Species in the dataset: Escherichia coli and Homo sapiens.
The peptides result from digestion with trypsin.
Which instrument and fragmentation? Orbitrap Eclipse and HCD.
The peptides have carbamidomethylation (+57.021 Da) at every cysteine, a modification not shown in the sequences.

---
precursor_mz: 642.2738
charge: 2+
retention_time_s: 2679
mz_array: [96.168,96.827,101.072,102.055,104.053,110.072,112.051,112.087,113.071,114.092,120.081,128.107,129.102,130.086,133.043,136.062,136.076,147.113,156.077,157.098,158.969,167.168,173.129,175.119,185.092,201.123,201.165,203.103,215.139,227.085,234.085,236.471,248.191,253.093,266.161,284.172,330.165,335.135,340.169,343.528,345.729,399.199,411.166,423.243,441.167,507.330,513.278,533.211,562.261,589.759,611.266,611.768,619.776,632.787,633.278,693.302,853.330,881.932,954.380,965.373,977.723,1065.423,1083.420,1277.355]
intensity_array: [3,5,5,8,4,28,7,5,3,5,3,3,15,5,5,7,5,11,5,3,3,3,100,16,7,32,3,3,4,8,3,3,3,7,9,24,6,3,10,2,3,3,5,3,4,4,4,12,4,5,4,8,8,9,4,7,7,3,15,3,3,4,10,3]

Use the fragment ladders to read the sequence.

Precursor m/z = 642.2738, charge = 2+, neutral mass = 1282.533 Da.

y ions, from the C-terminus, starting at water plus a proton (19.018):
y1 147.113: +128.095 = K
y2 284.172: +137.059 = H
y3 399.199: +115.027 = D
y4 562.261: +163.062 = Y
y5 693.302: +131.041 = M
y6 853.330: +160.028 = C(+57.02)
y7 954.380: +101.050 = T
y8 1083.420: +129.040 = E
The last y ion falls 200.12 short of MH+, which corresponds to a gap (could be L/I + S, or T + V, in either order)

b ions read from the N-terminal end; the starting point is a proton (1.007):
b2 201.123: +200.116 = a gap (could be L/I + S, or T + V, in either order)
b3 330.165: +129.042 = E

Result: (200.116 Da)ETCMYDHK, incomplete where a mass is shown.

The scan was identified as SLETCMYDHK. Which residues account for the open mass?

Gap 200.116 -> SL (200.116)
The whole peptide comes to 1282.532 Da, against 1282.533 measured.

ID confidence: 99%
Peak labels: 173.13 a2, 201.12 b2, 110.07 Imm-H, 284.17 y2, 129.10 y1-H2O, 954.38 y7, 533.21 y8-H2O++, 147.11 y1, 1083.42 y8, 266.16 y2-H2O, 102.06 Imm-E, 693.30 y5, 253.09 int. DH, 853.33 y6, 330.17 b3, 136.08 Imm-Y, 130.09 y1-NH3, 133.04 Imm-C(cam), 562.26 y4, 104.05 Imm-M, 399.20 y3